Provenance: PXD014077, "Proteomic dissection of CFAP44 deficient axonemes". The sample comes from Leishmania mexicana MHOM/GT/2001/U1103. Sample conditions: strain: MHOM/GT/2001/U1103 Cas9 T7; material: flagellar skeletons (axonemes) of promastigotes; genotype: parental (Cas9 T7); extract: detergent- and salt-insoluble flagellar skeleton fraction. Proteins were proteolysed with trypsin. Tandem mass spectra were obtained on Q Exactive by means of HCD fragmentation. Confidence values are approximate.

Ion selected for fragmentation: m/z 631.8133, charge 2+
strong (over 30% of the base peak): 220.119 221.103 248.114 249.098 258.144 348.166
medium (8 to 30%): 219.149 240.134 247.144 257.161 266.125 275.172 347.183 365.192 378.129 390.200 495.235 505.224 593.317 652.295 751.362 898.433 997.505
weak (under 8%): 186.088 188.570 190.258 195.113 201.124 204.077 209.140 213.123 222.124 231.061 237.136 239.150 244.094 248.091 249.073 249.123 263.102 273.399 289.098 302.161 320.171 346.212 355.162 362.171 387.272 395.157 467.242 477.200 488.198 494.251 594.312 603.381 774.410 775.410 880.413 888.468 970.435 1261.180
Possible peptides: {"QHVFVFDDQK": 0.99}
Backbone bonds with an ion: 7 of 9
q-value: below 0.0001
From protein: Enkurin domain-containing protein (LMXM_24_0100, E9AWK0)
Precursor neutral mass: 1261.612 Da
Residues the ladder does not order: Q1-H2, Q9-K10
Peaks accounted for: 209.14 (internal HV-CO) | 219.15 (internal VF-CO) | 231.06 (internal DD) | 237.14 (internal HV) | 244.09 (internal DQ) | 247.14 (internal VF) | 248.11 (b2-H2O+) | 249.10 (b2-NH3+) | 257.16 (y2-H2O+) | 258.14 (y2-NH3+) | 263.10 (internal FD) | 266.13 (b2+) | 275.17 (y2+) | 346.21 (internal VFV) | 347.18 (b3-H2O+) | 348.17 (b3-NH3+) | 362.17 (internal VFD) | 365.19 (b3+) | 378.13 (internal FDD) | 390.20 (y3+) | 477.20 (internal VFDD) | 488.20 (y4-NH3+) | 494.25 (b4-H2O+) | 495.24 (b4-NH3+) | 505.22 (y4+) | 593.32 (b5-H2O+) | 594.31 (b5-NH3+) | 652.30 (y5+) | 751.36 (y6+) | 880.41 (y7-H2O+) | 898.43 (y7+) | 970.44 (b8-H2O+) | 997.51 (y8+)